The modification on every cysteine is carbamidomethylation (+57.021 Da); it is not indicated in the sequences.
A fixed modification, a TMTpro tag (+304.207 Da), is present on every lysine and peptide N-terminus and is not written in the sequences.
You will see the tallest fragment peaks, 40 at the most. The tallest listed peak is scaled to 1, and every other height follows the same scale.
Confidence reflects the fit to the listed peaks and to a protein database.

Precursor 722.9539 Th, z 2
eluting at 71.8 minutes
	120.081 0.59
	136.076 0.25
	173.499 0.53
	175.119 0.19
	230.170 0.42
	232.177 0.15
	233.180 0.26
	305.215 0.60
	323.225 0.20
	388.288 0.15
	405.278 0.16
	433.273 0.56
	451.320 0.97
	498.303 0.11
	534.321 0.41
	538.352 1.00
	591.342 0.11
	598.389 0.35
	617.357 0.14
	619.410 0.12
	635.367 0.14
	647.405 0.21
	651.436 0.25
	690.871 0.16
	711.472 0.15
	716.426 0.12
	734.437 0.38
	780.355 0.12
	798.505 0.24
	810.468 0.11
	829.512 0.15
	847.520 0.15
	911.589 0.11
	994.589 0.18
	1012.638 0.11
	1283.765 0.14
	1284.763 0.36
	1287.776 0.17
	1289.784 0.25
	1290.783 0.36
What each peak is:
| m/z | ion |
|---|---|
| 451.320 | y1+ |
| 598.389 | y2+ |
| 711.472 | y3+ |
| 798.505 | y4+ |
| 911.589 | y5+ |
| 1012.638 | y6+ |
| 433.273 | b1+ |
| 534.321 | b2+ |
| 647.405 | b3+ |
| 734.437 | b4+ |
| 847.520 | b5+ |
| 994.589 | b6+ |
| 498.303 | y6-NH3++ |
| 716.426 | b4-H2O+ |
| 829.512 | b5-H2O+ |
| 405.278 | a1+ |
| 619.410 | a3+ |
| 120.081 | imm(F) |
| 305.215 | cleaved tag |
Suggested sequence: QTISLFK
Probability correct: 99%
Also possible: none
Modifications: only the fixed ones

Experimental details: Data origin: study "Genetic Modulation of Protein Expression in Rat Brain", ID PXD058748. Organism of origin: Rattus norvegicus. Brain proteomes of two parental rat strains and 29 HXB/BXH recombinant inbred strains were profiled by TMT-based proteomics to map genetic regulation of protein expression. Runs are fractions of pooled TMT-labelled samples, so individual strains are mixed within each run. Conditions of this sample: material: whole brain. Digestion protease: trypsin. How were the spectra acquired? On Orbitrap Fusion, using HCD.